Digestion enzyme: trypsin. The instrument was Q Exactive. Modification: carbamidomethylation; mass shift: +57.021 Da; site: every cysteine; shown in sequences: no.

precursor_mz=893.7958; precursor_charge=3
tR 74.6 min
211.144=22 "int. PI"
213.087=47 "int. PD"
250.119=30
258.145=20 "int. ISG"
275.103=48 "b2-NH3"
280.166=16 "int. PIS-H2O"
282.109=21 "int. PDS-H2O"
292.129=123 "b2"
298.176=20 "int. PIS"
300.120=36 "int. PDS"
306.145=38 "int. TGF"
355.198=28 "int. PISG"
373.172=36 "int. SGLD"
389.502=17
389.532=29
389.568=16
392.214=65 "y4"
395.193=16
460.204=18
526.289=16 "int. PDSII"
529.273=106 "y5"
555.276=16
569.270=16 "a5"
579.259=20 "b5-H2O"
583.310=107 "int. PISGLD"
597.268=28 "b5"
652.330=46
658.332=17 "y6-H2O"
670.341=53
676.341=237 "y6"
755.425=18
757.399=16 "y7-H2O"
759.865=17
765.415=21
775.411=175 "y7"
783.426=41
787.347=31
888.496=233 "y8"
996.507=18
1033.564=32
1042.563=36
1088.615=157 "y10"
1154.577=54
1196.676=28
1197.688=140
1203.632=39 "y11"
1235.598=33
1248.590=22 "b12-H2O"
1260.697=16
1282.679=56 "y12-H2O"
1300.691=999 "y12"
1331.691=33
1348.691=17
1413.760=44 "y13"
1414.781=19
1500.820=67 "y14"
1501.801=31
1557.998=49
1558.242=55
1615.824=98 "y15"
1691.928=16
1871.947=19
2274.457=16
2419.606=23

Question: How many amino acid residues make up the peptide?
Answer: 25 amino acid residues.

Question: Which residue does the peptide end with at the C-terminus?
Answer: K (lysine).

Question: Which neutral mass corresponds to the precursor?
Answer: It comes to 2678.366 Da, via (m/z − 1.00728) × 3.

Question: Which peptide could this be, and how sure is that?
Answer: YQTGFPISGLDSLPDSIIVFHSGTK
Reliability: 0.99

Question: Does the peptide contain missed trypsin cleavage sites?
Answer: None.